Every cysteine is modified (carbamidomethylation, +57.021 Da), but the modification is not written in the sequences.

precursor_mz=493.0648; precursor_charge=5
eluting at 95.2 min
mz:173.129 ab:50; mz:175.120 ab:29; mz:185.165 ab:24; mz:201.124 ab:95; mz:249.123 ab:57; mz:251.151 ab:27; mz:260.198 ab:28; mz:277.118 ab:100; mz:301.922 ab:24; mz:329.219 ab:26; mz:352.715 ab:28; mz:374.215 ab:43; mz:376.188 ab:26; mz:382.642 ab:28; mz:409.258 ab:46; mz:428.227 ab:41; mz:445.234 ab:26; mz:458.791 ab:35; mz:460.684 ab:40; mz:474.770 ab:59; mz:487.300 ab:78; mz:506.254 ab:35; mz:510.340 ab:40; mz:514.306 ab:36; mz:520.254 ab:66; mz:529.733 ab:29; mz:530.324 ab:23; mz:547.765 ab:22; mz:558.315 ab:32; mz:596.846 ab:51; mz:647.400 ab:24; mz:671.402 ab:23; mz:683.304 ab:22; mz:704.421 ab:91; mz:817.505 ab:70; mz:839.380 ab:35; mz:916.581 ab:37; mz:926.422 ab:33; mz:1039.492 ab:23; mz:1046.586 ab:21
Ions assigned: 277.12 is int. FE, 201.12 is b2, 704.42 is y6, 817.51 is y7, 520.25 is b10++, 249.12 is int. FE-CO, 596.85 is y10++, 173.13 is a2, 409.26 is y7++, 510.34 is y4, 916.58 is y8, 514.31 is y9-H2O++, 458.79 is y8++, 260.20 is y2, 352.72 is y6++, 251.15 is int. HI, 376.19 is int. VFE, 445.23 is int. LGHH, 647.40 is y5, 1039.49 is b10
Possible sequences:
#1 ISGVNGTHICMVFEVLGHHLLK [fairly confident]
PTMs: only the fixed ones | Formula: C110H177N31O29S2 | Calculated mass: 2460.2770 Da | Error: +4.3 ppm | Share of listed intensity explained: 59% | Backbone bonds with an ion: 9 of 21 | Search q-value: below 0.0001 | Source protein: SRSF protein kinase 1 (SRPK1, Q96SB4) | Organism: Homo sapiens | Measured neutral mass: 2460.288 Da

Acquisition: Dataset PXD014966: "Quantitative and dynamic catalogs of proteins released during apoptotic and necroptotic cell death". The material is from Homo sapiens. The sample: treatment: vehicle (DMSO); time: 7 h; method: label-free. The enzyme used for digestion was trypsin. Fragmentation by HCD.